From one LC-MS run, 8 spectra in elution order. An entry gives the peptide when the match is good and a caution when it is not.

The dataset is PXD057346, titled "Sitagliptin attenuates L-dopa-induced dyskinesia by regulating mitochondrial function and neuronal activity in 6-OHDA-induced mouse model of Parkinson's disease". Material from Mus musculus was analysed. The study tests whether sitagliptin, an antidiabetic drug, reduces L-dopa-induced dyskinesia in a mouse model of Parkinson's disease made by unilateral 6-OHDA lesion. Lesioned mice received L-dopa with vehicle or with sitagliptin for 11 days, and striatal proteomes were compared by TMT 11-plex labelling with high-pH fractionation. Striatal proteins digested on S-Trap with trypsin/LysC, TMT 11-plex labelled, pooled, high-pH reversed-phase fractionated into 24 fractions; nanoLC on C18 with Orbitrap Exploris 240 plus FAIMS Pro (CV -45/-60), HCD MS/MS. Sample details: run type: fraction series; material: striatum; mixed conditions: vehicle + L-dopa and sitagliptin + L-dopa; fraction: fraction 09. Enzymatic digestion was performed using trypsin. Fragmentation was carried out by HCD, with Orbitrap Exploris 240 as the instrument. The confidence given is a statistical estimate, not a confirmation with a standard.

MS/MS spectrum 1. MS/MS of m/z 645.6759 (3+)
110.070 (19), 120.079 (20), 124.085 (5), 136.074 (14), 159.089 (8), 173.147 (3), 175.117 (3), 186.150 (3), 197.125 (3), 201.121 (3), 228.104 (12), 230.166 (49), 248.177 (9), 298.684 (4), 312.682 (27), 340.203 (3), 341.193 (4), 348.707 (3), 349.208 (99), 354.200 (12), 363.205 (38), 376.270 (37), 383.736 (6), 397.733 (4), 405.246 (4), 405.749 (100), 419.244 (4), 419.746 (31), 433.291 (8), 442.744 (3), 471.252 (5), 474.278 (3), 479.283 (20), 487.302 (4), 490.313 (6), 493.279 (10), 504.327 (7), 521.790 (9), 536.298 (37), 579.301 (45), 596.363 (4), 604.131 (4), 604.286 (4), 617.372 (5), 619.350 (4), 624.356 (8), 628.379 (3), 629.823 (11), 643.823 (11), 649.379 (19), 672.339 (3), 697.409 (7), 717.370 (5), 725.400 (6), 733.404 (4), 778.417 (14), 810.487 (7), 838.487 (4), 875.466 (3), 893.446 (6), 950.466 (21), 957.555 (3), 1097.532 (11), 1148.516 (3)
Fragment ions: {"376.270": "y1", "536.298": "y2", "649.379": "y3", "778.417": "y4", "893.446": "y5", "950.466": "y6", "1097.532": "y7", "624.356": "b3", "312.682": "b3++", "725.400": "b4", "363.205": "b4++", "838.487": "b5", "419.746": "b5++", "493.279": "b6++", "521.790": "b7++", "579.301": "b8++", "643.823": "b9++", "354.200": "b4-H2O++", "596.363": "a3", "697.409": "a4", "810.487": "a5", "110.070": "Imm-H", "120.079": "Imm-F", "230.166": "tag ion"}
Putative IDs:
1. [TMT6plex]-SLH[Carbamidomethyl]TLFGDELC[Carbamidomethyl]K[TMT6plex] - low

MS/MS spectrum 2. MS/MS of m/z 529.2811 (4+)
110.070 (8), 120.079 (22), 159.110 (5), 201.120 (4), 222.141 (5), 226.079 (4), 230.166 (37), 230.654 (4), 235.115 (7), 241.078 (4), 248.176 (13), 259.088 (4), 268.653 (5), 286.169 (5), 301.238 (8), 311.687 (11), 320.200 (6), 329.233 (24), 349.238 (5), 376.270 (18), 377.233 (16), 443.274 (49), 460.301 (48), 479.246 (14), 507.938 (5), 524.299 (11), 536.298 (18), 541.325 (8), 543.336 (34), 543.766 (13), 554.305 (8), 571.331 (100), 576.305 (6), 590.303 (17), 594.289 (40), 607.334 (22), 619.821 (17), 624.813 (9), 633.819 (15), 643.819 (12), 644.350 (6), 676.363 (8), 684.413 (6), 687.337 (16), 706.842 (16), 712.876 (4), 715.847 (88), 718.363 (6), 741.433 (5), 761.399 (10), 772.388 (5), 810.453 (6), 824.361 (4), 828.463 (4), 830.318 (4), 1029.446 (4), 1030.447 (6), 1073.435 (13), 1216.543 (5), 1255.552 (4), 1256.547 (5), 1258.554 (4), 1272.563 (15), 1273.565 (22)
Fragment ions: {"376.270": "y1", "536.298": "y2", "268.653": "y2++", "607.334": "y3", "543.766": "y7++", "594.289": "y8++", "643.819": "y9++", "687.337": "y10++", "715.847": "y11++", "772.388": "y12++", "329.233": "b1", "443.274": "b2", "571.331": "b3", "684.413": "b4", "741.433": "b5", "828.463": "b6", "590.303": "y3-NH3", "718.363": "y4-NH3", "706.842": "y11-H2O++", "554.305": "b3-NH3", "810.453": "b6-H2O", "301.238": "a1", "543.336": "a3", "201.120": "internal VT", "230.166": "tag ion"}
Putative IDs:
1. [TMT6plex]-VNQIGSVTESLQAC[Carbamidomethyl]K[TMT6plex] and a sodium ion in place of a proton (+21.982 Da), position not fixed by the fragments - medium
2. [TMT6plex]-VNQIGSVTESIQAC[Carbamidomethyl]K[TMT6plex], carrying a sodium ion in place of a proton (+21.982 Da) at an undetermined site - very low

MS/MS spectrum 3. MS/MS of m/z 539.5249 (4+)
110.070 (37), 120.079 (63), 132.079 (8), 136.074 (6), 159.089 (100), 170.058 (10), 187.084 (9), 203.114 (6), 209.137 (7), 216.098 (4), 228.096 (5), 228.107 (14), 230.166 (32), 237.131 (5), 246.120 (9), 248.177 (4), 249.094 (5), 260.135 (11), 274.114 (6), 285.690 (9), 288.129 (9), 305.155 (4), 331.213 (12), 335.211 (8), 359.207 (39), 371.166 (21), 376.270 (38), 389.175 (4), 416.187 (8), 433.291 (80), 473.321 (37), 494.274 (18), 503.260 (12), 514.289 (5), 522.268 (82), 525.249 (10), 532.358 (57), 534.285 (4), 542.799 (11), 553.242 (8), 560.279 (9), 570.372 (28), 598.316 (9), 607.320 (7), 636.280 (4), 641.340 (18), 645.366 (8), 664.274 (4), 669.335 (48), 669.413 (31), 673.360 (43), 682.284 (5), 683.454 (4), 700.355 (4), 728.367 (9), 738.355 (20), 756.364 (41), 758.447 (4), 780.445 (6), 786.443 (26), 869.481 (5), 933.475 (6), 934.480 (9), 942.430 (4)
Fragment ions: {"376.270": "y1", "433.291": "y2", "532.358": "y3", "669.413": "y4", "335.211": "y4++", "514.289": "y7++", "542.799": "y8++", "607.320": "y9++", "700.355": "y10++", "359.207": "b1", "522.268": "b2", "669.335": "b3", "756.364": "b4", "780.445": "y5-NH3", "534.285": "y8-NH3++", "598.316": "y9-H2O++", "738.355": "b4-H2O", "331.213": "a1", "494.274": "a2", "641.340": "a3", "728.367": "a4", "209.137": "internal HV-CO", "237.131": "internal HV", "246.120": "internal SW-CO", "274.114": "internal SW", "288.129": "internal GT[Dehydrated]F", "416.187": "internal GT[Dehydrated]FQ", "110.070": "Imm-H", "120.079": "Imm-F", "136.074": "Imm-Y", "159.089": "Imm-W", "230.166": "tag ion"}
Putative IDs:
1. [TMT6plex]-EYFSWEGT[Dehydrated]FQHVGK[TMT6plex] - fairly high
Mods: a TMT 6/10/11-plex tag on the N-terminus, dehydration on T8 and a TMT 6/10/11-plex tag on K14 | Calculated mass: 2154.0940 Da | Protein match: Elongation factor 1-gamma (Eef1g, Q9D8N0) | Protein positions: 415-428

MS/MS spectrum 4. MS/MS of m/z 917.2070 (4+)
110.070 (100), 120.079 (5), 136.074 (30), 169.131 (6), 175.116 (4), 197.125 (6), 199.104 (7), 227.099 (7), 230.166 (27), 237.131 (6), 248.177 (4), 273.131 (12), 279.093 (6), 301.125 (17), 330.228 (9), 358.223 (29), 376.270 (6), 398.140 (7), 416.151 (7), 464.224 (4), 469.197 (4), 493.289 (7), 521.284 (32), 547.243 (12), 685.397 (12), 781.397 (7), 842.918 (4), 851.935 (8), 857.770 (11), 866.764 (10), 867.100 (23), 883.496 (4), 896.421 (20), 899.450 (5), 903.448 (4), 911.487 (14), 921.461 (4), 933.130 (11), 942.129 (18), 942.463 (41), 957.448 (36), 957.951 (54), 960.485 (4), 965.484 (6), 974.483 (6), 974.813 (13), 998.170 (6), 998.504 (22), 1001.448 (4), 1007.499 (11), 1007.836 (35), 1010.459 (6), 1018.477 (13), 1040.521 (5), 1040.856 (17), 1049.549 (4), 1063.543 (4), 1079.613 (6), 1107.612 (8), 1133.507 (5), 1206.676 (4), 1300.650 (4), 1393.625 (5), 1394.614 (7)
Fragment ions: {"547.243": "y4", "358.223": "b1", "521.284": "b2", "781.397": "b4", "896.421": "b5", "1010.459": "b6", "842.918": "b11++", "957.448": "b14++", "866.764": "b18+++", "942.129": "b20+++", "974.483": "b21+++", "1007.499": "b22+++", "1040.521": "b23+++", "330.228": "a1", "493.289": "a2", "169.131": "internal PV-CO", "197.125": "internal PV", "199.104": "internal PT", "227.099": "internal EP", "237.131": "internal VH", "273.131": "internal HY-CO", "279.093": "internal YN[Deamidated]", "301.125": "internal HY", "416.151": "internal HYD", "685.397": "internal PTK[TMT6plex]E", "911.487": "internal PTK[TMT6plex]EPE", "110.070": "Imm-H", "136.074": "Imm-Y", "230.166": "tag ion", "867.100": "b18+++ 13C", "942.463": "b20+++ 13C", "957.951": "b14++ 13C", "974.813": "b21+++ 13C", "1007.836": "b22+++ 13C"}
Putative IDs:
1. [TMT6plex]-QYPYN[Deamidated]NLYLERGGDPTK[TMT6plex]EPEPVVHYDI - fairly high
Mods: a TMT 6/10/11-plex tag on the N-terminus, deamidation on N5 and a TMT 6/10/11-plex tag on K17 | Calculated mass: 3664.8455 Da | Protein match: NADH dehydrogenase [ubiquinone] 1 beta subcomplex subunit 8, mitochondrial (Ndufb8, Q9D6J5) | Protein positions: 160-186

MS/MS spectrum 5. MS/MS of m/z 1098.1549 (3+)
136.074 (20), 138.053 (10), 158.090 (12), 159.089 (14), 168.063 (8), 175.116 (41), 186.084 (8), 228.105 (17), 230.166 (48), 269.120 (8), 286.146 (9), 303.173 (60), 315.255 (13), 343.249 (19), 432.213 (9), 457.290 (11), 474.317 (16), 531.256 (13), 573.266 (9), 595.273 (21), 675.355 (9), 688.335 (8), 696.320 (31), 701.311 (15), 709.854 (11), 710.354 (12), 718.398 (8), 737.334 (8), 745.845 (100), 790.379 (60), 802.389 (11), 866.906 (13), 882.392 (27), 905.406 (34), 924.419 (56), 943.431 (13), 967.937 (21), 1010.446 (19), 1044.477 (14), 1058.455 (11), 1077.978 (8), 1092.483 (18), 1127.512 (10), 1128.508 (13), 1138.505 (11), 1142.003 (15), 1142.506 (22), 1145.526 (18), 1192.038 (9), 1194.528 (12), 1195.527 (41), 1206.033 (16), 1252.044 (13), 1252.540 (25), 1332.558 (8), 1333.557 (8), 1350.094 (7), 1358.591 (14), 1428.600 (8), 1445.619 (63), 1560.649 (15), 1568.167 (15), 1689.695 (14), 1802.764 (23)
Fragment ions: {"175.116": "y1", "303.173": "y2", "432.213": "y3", "595.273": "y4", "696.320": "y5", "882.392": "y6", "1010.446": "y7", "1138.505": "y8", "1195.527": "y9", "1358.591": "y10", "1445.619": "y11", "1560.649": "y12", "1689.695": "y13", "1802.764": "y14", "1194.528": "y19++", "1252.044": "y20++", "343.249": "b1", "457.290": "b2", "675.355": "b3", "790.379": "b4", "905.406": "b5", "531.256": "b6++", "688.335": "b9++", "745.845": "b10++", "802.389": "b11++", "866.906": "b12++", "924.419": "b13++", "967.937": "b14++", "1077.978": "b16++", "1142.003": "b17++", "1206.033": "b18++", "158.090": "y1-NH3", "286.146": "y2-NH3", "1428.600": "y11-NH3", "1044.477": "b6-NH3", "1145.526": "b7-NH3", "573.266": "b7-NH3++", "737.334": "b10-NH3++", "315.255": "a1", "1092.483": "precursor-NH3+++", "186.084": "internal GQ", "136.074": "Imm-Y", "159.089": "Imm-W", "230.166": "tag ion", "1142.506": "b17++ 13C", "1252.540": "y20++ 13C"}
Putative IDs:
1. [TMT6plex]-LNW[Dioxidation]DDRTVNDLEDSYGQQWTYEQR - fairly high
Mods: a TMT 6/10/11-plex tag on the N-terminus and dioxidation on W3 | Calculated mass: 3291.4908 Da | Protein match: Sodium/potassium-transporting ATPase subunit alpha-3 (Atp1a3, Q6PIC6) | Protein positions: 878-901

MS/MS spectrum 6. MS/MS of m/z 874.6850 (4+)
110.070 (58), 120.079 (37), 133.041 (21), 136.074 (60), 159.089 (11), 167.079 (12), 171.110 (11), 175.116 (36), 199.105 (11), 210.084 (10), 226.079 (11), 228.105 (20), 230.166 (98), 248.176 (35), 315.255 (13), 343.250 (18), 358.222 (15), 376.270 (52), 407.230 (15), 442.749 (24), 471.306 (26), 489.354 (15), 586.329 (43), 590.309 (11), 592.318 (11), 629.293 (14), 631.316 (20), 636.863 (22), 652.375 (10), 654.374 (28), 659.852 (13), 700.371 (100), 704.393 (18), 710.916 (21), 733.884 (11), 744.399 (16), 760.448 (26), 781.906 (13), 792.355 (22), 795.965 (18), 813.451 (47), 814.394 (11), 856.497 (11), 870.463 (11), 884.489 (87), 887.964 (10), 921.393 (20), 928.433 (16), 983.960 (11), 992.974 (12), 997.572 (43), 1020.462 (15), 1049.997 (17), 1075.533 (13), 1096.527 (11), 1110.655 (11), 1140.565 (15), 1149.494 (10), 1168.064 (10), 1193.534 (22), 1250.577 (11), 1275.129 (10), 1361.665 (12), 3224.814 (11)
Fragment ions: {"175.116": "y1", "629.293": "y4", "792.355": "y5", "921.393": "y6", "1020.462": "y7", "1149.494": "y8", "928.433": "y12++", "1193.534": "y16++", "358.222": "b1", "471.306": "b2", "586.329": "b3", "700.371": "b4", "813.451": "b5", "884.489": "b6", "997.572": "b7", "1110.655": "b8", "983.960": "y13-NH3++", "856.497": "a6", "133.041": "Imm-C(cam)", "136.074": "Imm-Y", "230.166": "tag ion"}
Putative IDs:
1. [TMT6plex]-QLN[Deamidated]NLALLC[Carbamidomethyl]QNQGK[TMT6plex]YEEVEYYYQR - high
Mods: a TMT 6/10/11-plex tag on the N-terminus, deamidation on N3, carbamidomethylation on C9 and a TMT 6/10/11-plex tag on K14 | Calculated mass: 3494.7546 Da | Protein match: Kinesin light chain 1 (Klc1, O88447) | Protein positions: 339-362

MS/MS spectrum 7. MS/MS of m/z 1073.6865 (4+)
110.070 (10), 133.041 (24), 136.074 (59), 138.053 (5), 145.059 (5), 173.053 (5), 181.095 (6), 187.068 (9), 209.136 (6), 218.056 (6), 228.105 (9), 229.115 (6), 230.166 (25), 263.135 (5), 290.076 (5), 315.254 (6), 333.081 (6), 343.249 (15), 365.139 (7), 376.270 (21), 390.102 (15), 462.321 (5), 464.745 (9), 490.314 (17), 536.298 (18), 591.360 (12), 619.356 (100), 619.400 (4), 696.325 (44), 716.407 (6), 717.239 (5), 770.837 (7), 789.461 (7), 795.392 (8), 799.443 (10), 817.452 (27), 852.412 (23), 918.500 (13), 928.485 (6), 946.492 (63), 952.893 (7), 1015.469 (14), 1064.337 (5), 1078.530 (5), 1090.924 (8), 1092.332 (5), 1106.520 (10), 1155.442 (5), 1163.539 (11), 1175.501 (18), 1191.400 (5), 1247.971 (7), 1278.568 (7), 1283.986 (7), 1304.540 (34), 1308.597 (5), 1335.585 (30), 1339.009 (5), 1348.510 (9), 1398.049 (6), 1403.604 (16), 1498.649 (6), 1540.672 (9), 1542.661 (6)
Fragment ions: {"376.270": "y1", "536.298": "y2", "696.325": "y3", "795.392": "y4", "852.412": "y5", "1015.469": "y6", "1175.501": "y7", "1304.540": "y8", "1403.604": "y9", "1540.672": "y10", "770.837": "y10++", "952.893": "y13++", "1247.971": "y18++", "343.249": "b1", "490.314": "b2", "619.356": "b3", "716.407": "b4", "817.452": "b5", "946.492": "b6", "1106.520": "b7", "1163.539": "b8", "1278.568": "b9", "1335.585": "b10", "1498.649": "b11", "1339.009": "y20-H2O++", "799.443": "b5-H2O", "928.485": "b6-H2O", "315.254": "a1", "462.321": "a2", "591.360": "a3", "789.461": "a5", "918.500": "a6", "1078.530": "a7", "145.059": "internal GN[Deamidated]-CO", "173.053": "internal GN[Deamidated]", "187.068": "internal GE", "218.056": "internal C[Carbamidomethyl]G", "229.115": "internal VE", "263.135": "internal YV", "290.076": "internal EC[Carbamidomethyl]", "333.081": "internal C[Carbamidomethyl]GN[Deamidated]", "390.102": "internal C[Carbamidomethyl]GN[Deamidated]G", "110.070": "Imm-H", "133.041": "Imm-C(cam)", "136.074": "Imm-Y", "230.166": "tag ion"}
Putative IDs:
1. [TMT6plex]-LFEPTEC[Carbamidomethyl]GN[Deamidated]GYVEAGEEC[Carbamidomethyl]DC[Carbamidomethyl]GFHVEC[Carbamidomethyl]YGVC[Carbamidomethyl]C[Carbamidomethyl]K[TMT6plex] - fairly high
Mods: a TMT 6/10/11-plex tag on the N-terminus, carbamidomethylation on C7, deamidation on N9, carbamidomethylation on C18, carbamidomethylation on C20, carbamidomethylation on C26, carbamidomethylation on C30, carbamidomethylation on C31 and a TMT 6/10/11-plex tag on K32 | Calculated mass: 4290.7813 Da | Protein match: Disintegrin and metalloproteinase domain-containing protein 23 (Adam23, Q9R1V7) | Protein positions: 496-527

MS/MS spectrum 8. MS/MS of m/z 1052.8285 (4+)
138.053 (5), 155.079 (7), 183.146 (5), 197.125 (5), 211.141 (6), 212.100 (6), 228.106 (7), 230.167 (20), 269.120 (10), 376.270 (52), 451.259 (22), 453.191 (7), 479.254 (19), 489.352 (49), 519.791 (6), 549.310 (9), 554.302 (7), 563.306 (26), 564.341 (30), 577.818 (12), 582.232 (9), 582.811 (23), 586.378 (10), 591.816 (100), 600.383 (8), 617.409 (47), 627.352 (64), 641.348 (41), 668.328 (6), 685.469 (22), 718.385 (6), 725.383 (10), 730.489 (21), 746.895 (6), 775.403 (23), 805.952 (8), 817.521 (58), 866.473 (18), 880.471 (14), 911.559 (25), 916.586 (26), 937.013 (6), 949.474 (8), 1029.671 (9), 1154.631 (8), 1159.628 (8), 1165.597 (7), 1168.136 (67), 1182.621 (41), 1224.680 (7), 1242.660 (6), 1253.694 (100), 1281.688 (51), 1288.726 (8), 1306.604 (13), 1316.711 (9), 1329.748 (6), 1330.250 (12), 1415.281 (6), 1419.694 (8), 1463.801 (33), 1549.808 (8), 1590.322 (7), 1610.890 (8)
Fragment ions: {"376.270": "y1", "489.352": "y2", "617.409": "y3", "730.489": "y4", "817.521": "y5", "916.586": "y6", "1029.671": "y7", "1610.890": "y12", "805.952": "y12++", "1168.136": "y19++", "1224.680": "y20++", "1329.748": "y22++", "1415.281": "y25++", "1463.801": "y26++", "586.378": "b3", "519.791": "b9++", "563.306": "b10++", "1182.621": "b11", "591.816": "b11++", "1281.688": "b12", "641.348": "b12++", "718.385": "b14++", "746.895": "b15++", "1549.808": "b16", "775.403": "b16++", "880.471": "b18++", "937.013": "b19++", "1242.660": "b25++", "866.473": "b26+++", "600.383": "y3-NH3", "1159.628": "y19-NH3++", "554.302": "b10-H2O++", "1165.597": "b11-NH3", "582.811": "b11-H2O++", "1154.631": "a11", "1253.694": "a12", "155.079": "internal PG", "183.146": "internal PL-CO", "197.125": "internal VP", "211.141": "internal PL", "212.100": "internal PGG", "269.120": "internal PGGG", "453.191": "internal PPEE", "479.254": "internal PGGGPL", "582.232": "internal PPEEE", "230.167": "tag ion", "1330.250": "y22++ 13C"}
Putative IDs:
1. [TMT6plex]-RLSPPGGSGSGVPGGGPLLPTAGRELPPEEELVSLQLK[TMT6plex] picked at isotope +1 - high
Mods: a TMT 6/10/11-plex tag on the N-terminus and a TMT 6/10/11-plex tag on K38 | Calculated mass: 4206.3418 Da | Protein match: Neuroligin-2 (Nlgn2, Q69ZK9) | Protein positions: 712-749